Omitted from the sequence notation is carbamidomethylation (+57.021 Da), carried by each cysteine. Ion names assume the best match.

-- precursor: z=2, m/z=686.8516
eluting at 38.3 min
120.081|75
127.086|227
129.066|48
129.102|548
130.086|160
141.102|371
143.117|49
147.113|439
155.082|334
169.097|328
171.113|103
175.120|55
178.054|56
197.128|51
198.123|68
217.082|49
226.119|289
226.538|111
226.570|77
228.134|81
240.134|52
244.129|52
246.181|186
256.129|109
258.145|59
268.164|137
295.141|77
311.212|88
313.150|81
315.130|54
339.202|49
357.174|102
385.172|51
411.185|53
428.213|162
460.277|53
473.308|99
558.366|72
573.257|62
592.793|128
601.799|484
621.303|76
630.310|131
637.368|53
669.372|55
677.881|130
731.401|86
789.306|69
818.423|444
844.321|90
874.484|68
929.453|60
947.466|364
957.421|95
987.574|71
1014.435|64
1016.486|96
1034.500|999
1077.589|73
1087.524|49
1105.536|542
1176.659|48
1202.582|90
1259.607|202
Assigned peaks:
1034.500,y(9)
129.102,y(1)-H2O
1105.536,y(10)
601.799,y(11)++
818.423,y(7)
147.113,y(1)
141.102,internal-PA-CO
947.466,y(8)
155.082,internal-GP
169.097,internal-PA
226.119,internal-GPA
127.086,internal-GP-CO
1259.607,y(12)
246.181,y(2)
130.086,y(1)-NH3
268.164,b(3)
630.310,y(12)++
592.793,y(11)-H2O++
256.129,internal-PAS
171.113,b(2)
357.174,internal-ENI
473.308,y(4)
1016.486,y(9)-H2O
1202.582,y(11)
313.150,internal-GPAS
228.134,internal-NI
621.303,y(12)-H2O++
1014.435,b(10)
929.453,y(8)-H2O
385.172,internal-PASE
143.117,a(2)
1087.524,y(10)-H2O
217.082,internal-SE
339.202,b(4)
Peptide call: IGPASESEENIVK (0.99)
Calculated mass: 1371.6882 Da; Mass error: +0.3 ppm; Cleavages seen: 10 of 12; From protein: Pyruvate kinase (Ferpe_1273, H9UCW0); Protein positions: 10-22; Specificity: one end was not made by the enzyme; Residues whose order the peaks leave open: S7-E9

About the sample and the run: The biological material was derived from Fervidobacterium pennivorans DSM 9078. Sample details: strain: DSM 9078; genome: CP003260. Protease for the digest: trypsin. Spectra from Orbitrap Exploris 480.